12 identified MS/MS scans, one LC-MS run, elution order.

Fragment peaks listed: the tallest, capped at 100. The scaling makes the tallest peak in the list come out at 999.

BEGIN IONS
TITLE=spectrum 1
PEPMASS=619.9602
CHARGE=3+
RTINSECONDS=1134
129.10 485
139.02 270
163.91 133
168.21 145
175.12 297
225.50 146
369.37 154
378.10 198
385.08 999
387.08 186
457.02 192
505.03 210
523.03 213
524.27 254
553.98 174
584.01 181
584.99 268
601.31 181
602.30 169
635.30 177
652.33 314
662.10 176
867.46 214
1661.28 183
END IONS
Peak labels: 175.12 -> y1 | 524.27 -> y4 | 652.33 -> y5 | 867.46 -> y7
First choice: KM(ox)NEVDEESKQVSYR (strong)
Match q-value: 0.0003

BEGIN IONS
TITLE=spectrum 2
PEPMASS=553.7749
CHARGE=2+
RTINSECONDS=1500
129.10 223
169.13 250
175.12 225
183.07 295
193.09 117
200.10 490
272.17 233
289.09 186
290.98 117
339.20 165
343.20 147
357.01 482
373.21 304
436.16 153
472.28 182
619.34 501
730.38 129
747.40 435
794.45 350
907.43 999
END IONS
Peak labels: 175.12 -> y1 | 183.07 -> b2-NH3 | 200.10 -> b2 | 272.17 -> y2 | 289.09 -> QC(cam) internal | 373.21 -> y3 | 436.16 -> C(cam)QF internal | 472.28 -> y4 | 619.34 -> y5 | 730.38 -> y6-NH3 | 747.40 -> y6 | 907.43 -> y7
First choice: AQC(cam)QFVTPR (very strong)
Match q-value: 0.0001

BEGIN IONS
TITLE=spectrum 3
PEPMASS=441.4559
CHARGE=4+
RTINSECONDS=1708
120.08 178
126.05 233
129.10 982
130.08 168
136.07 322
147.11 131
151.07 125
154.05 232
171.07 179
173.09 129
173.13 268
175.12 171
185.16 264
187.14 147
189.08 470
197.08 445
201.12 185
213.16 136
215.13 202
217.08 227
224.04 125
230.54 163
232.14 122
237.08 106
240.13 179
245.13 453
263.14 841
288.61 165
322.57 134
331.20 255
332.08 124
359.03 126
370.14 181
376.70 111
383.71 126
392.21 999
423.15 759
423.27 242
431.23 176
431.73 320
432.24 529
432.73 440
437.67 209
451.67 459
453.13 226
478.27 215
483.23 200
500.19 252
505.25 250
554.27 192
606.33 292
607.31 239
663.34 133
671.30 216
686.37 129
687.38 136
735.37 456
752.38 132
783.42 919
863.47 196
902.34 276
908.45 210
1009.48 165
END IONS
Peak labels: 136.07 -> immonium Y | 175.12 -> y1 | 288.61 -> b5^2+ | 370.14 -> b6^2+ | 431.23 -> y8^2+ | 451.67 -> b7^2+ | 483.23 -> y4 | 500.19 -> b8^2+ | 554.27 -> y5 | 902.34 -> b7
First choice: HGEHDYYPPLANGHR (strong)
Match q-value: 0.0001

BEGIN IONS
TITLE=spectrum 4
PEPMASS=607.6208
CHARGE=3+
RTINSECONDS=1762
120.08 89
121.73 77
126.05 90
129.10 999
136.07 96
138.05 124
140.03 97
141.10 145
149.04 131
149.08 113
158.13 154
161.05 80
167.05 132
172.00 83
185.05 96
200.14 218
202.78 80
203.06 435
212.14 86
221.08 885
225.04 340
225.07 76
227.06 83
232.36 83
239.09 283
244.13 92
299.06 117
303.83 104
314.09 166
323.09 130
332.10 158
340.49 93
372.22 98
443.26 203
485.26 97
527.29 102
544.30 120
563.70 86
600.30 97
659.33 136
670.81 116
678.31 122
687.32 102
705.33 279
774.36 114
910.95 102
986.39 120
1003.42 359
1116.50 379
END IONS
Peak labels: 203.06 -> y2-H2O | 212.14 -> b2-H2O | 221.08 -> y2 | 332.10 -> y3-H2O | 372.22 -> b4 | 443.26 -> b5 | 485.26 -> KNIE internal | 544.30 -> b6 | 659.33 -> b7 | 670.81 -> b13-H2O^2+ | 687.32 -> y6-H2O | 705.33 -> y6 | 774.36 -> b8 | 986.39 -> b10-NH3 | 1003.42 -> b10 | 1116.50 -> b11
First choice: KTAAATDDNDIKNIEDS (very strong)
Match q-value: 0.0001

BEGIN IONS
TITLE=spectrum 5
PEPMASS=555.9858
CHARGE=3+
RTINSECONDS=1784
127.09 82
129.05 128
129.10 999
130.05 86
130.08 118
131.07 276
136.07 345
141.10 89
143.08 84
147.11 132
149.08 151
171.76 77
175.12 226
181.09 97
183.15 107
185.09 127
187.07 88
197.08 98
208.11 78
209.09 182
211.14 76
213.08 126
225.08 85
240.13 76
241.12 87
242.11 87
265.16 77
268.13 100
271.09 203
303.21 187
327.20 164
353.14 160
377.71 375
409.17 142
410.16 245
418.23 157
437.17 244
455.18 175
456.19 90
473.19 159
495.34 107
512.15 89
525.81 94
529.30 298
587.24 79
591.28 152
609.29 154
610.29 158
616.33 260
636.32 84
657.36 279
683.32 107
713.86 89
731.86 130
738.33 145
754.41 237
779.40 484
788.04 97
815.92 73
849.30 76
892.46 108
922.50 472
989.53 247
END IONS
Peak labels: 127.09 -> b3-H2O^2+ | 143.08 -> b2 | 175.12 -> y1 | 377.71 -> y7^2+ | 418.23 -> b4 | 525.81 -> y10^2+ | 616.33 -> b6 | 657.36 -> y6 | 754.41 -> y7 | 922.50 -> y9
First choice: AAKFPTKPAPPSQAVR (strong)
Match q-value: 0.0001

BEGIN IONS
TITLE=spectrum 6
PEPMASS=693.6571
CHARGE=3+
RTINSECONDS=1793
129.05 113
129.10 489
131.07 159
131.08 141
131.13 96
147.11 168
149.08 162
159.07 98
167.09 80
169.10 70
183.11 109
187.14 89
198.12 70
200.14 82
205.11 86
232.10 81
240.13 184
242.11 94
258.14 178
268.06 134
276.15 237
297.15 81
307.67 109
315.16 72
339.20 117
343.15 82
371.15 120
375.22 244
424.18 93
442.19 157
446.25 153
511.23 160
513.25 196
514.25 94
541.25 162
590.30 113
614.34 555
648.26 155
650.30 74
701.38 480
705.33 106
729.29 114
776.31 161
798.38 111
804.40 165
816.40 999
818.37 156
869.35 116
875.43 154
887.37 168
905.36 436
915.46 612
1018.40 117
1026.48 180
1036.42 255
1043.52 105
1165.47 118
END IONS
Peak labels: 129.10 -> y1-H2O | 131.08 -> a2 | 147.11 -> y1 | 159.07 -> b2 | 169.10 -> PA internal | 240.13 -> PAA internal | 242.11 -> b3-H2O | 258.14 -> y2-H2O | 276.15 -> y2 | 297.15 -> KEG-H2O internal | 307.67 -> y6^2+ | 315.16 -> KEG internal | 339.20 -> PAAV internal | 343.15 -> b7-H2O^2+ | 371.15 -> b4-H2O | 375.22 -> y3 | 446.25 -> y4 | 513.25 -> y10-H2O^2+ | 614.34 -> y6 | 701.38 -> y7 | 798.38 -> y8-H2O | 816.40 -> y8 | 887.37 -> b9-H2O | 905.36 -> b9 | 915.46 -> y9 | 1018.40 -> b10-H2O | 1026.48 -> y10-NH3 | 1036.42 -> b10 | 1043.52 -> y10
First choice: ASTEKEGDSMQVDSPAAVEK (very strong)
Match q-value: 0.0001

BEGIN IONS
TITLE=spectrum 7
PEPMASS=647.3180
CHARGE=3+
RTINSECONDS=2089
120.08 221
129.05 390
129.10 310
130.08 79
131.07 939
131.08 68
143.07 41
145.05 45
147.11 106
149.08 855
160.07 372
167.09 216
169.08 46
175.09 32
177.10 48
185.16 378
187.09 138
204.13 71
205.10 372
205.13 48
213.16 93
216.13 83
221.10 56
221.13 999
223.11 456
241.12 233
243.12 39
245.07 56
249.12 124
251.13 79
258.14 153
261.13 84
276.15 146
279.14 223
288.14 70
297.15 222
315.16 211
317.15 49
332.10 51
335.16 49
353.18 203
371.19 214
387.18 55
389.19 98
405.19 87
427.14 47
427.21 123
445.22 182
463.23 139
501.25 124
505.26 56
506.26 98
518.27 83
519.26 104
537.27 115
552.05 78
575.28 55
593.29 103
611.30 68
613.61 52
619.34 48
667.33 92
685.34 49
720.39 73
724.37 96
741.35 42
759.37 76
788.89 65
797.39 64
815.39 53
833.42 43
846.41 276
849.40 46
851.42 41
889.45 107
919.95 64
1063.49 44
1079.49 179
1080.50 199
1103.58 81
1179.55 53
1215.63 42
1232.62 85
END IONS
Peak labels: 120.08 -> immonium F | 129.10 -> y1-H2O | 130.08 -> y1-NH3 | 147.11 -> y1 | 221.13 -> a2 | 249.12 -> b2 | 251.13 -> y4-NH3^2+ | 258.14 -> y2-H2O | 276.15 -> y2 | 315.16 -> y5-H2O^2+ | 332.10 -> DES internal | 387.18 -> y3-H2O | 405.19 -> y3 | 445.22 -> y7^2+ | 501.25 -> y4-NH3 | 518.27 -> y4 | 724.37 -> y12^2+ | 759.37 -> b13-H2O^2+ | 788.89 -> y13^2+ | 846.41 -> y14^2+ | 889.45 -> y7 | 919.95 -> y15^2+ | 1103.58 -> y9 | 1232.62 -> y10
First choice: TFDESKETINKEIEEK (very strong)
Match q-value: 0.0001

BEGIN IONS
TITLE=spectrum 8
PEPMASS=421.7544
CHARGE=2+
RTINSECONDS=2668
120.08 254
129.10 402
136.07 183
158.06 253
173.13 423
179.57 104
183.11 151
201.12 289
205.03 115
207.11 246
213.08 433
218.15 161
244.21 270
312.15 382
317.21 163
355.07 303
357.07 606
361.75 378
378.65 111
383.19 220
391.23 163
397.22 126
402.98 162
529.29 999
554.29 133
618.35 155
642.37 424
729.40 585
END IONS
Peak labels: 129.10 -> y1-H2O | 173.13 -> a2 | 183.11 -> b2-H2O | 201.12 -> b2 | 218.15 -> y2 | 312.15 -> PDV internal | 317.21 -> y3 | 383.19 -> PDVA internal | 529.29 -> y5 | 642.37 -> y6 | 729.40 -> y7
First choice: ISLPDVAK (very strong)
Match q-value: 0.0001

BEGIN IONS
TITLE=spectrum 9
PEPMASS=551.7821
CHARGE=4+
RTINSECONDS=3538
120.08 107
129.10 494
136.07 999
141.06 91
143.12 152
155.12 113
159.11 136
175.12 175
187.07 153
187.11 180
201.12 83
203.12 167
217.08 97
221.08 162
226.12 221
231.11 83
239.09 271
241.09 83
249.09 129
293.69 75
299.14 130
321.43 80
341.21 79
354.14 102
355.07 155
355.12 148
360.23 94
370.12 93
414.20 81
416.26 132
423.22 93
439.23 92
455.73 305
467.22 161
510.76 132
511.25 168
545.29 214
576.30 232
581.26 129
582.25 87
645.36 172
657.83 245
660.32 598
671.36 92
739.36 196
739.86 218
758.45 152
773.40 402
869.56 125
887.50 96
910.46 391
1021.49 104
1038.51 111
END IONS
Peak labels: 136.07 -> immonium Y | 175.12 -> y1 | 187.07 -> GE internal | 354.14 -> b4-H2O | 355.12 -> b4-NH3 | 416.26 -> y3 | 455.73 -> y7^2+ | 467.22 -> b5-H2O | 510.76 -> y8-H2O^2+ | 511.25 -> y8-NH3^2+ | 545.29 -> y4 | 576.30 -> y9^2+ | 581.26 -> b6-H2O | 582.25 -> b6-NH3 | 657.83 -> y10^2+ | 660.32 -> y5 | 739.36 -> y11^2+ | 739.86 -> y11^2+ 13C | 773.40 -> y6 | 910.46 -> y7 | 1021.49 -> y8-NH3 | 1038.51 -> y8
First choice: QGEGLNKYYLQHLDELQR (strong)
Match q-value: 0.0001

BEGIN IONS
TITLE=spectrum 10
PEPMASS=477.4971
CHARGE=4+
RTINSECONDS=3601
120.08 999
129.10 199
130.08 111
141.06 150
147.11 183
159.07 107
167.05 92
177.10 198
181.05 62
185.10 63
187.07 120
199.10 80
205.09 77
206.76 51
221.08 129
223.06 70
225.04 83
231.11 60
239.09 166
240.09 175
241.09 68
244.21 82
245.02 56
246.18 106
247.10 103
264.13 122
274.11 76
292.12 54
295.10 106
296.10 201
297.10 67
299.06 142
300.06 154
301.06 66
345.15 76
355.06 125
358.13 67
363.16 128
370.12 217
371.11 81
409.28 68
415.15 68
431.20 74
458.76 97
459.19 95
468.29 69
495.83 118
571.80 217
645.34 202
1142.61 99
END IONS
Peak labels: 120.08 -> immonium F | 129.10 -> y1-H2O | 130.08 -> y1-NH3 | 147.11 -> y1 | 159.07 -> a2 | 187.07 -> b2 | 246.18 -> y2 | 458.76 -> y7^2+ | 571.80 -> y9^2+ | 645.34 -> y10^2+ | 1142.61 -> y9
First choice: ADGFAGVFPEHKYEIVK (strong)
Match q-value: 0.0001

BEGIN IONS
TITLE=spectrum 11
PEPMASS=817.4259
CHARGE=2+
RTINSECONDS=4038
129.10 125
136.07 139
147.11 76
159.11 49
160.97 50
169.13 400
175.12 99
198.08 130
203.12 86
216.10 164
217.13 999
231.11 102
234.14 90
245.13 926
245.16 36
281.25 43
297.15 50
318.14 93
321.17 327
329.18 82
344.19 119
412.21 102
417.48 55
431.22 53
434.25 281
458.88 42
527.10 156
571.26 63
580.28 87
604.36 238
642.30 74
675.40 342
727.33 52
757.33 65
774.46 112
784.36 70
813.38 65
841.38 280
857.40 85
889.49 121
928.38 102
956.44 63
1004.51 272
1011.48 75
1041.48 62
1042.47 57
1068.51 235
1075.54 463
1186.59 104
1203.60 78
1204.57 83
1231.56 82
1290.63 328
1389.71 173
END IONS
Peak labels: 129.10 -> y1-H2O | 147.11 -> y1 | 198.08 -> SQ-H2O internal | 203.12 -> MV-CO internal | 216.10 -> SQ internal | 217.13 -> a2 | 231.11 -> MV internal | 234.14 -> y2 | 245.13 -> b2 | 321.17 -> y3 | 344.19 -> b3 | 431.22 -> b4 | 434.25 -> y4 | 604.36 -> y6 | 675.40 -> y7 | 727.33 -> b7-H2O | 774.46 -> y8 | 889.49 -> y9 | 1004.51 -> y10 | 1075.54 -> y11 | 1186.59 -> y12-NH3 | 1203.60 -> y12 | 1290.63 -> y13 | 1389.71 -> y14
First choice: IMVSQADDVAGIISSK (very strong)
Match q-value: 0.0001

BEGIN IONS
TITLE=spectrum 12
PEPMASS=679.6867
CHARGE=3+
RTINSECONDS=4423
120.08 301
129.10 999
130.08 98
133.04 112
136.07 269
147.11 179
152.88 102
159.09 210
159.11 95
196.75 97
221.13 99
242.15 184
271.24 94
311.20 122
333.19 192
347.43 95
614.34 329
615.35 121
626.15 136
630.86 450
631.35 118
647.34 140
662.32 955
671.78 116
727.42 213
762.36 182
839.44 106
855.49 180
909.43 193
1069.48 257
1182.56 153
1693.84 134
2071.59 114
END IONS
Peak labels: 120.08 -> immonium F | 129.10 -> y1-H2O | 130.08 -> y1-NH3 | 133.04 -> immonium C(cam) | 147.11 -> y1 | 159.09 -> immonium W | 333.19 -> y2 | 614.34 -> b6 | 647.34 -> y5 | 727.42 -> b7 | 762.36 -> y6 | 855.49 -> b8 | 909.43 -> y7 | 1069.48 -> y8 | 1182.56 -> y9
First choice: KAATEILQLC(cam)FDAKDWK (strong)
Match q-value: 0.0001

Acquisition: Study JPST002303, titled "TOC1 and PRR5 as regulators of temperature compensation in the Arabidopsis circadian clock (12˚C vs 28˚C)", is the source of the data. Sample from Arabidopsis thaliana. Proteins were subjected to digestion with trypsin. Spectra were recorded on Orbitrap Exploris 480 using HCD fragmentation.